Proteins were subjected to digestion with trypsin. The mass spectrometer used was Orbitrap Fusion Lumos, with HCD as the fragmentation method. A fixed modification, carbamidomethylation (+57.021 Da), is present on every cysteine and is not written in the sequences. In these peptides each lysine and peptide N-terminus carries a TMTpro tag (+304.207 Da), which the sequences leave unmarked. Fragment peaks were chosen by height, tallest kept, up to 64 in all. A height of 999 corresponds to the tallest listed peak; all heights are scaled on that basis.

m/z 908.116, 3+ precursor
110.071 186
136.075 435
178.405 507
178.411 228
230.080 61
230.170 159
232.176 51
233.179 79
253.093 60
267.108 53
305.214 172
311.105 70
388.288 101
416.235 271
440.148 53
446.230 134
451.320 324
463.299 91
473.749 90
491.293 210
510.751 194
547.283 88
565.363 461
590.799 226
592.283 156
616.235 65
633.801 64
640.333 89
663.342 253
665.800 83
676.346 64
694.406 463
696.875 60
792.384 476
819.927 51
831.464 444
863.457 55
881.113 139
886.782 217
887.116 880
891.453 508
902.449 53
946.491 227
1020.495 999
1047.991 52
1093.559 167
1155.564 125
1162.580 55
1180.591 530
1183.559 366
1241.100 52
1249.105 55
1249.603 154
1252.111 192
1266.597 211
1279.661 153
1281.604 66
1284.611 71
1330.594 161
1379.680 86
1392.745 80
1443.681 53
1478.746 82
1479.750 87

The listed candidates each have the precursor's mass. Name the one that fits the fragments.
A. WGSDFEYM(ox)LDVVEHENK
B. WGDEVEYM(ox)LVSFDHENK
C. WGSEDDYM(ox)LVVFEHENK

B
A count of matched b and y ions gives 6 for A, 23 for B and 6 for C.

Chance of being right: 99%
Interpreted peaks: y1 at 451.32, y2 at 565.36, y3 at 694.41, y4 at 831.46, y4²⁺ at 416.24, y5 at 946.49, y5²⁺ at 473.75, y6 at 1093.56, y6²⁺ at 547.28, y7 at 1180.59, y7²⁺ at 590.80, y8 at 1279.66, y8²⁺ at 640.33, y9 at 1392.75, y9²⁺ at 696.88, b1 at 491.29, b3 at 663.34, b4 at 792.38, b5 at 891.45, b6 at 1020.50, b7 at 1183.56, b8 at 1330.59, b9 at 1443.68, y7-H2O at 1162.58, b8-CH4SO at 1266.60, b9-CH4SO at 1379.68, b10-CH4SO at 1478.75, a1 at 463.30, a5 at 863.46, a7 at 1155.56, parent-CH4SO³⁺ at 886.78, internal DH at 253.09, internal HE at 267.11, internal YM(ox) at 311.11, internal EYM(ox) at 440.15, immonium H at 110.07, immonium Y at 136.08, whole tag at 305.21, b10-CH4SO+i at 1479.75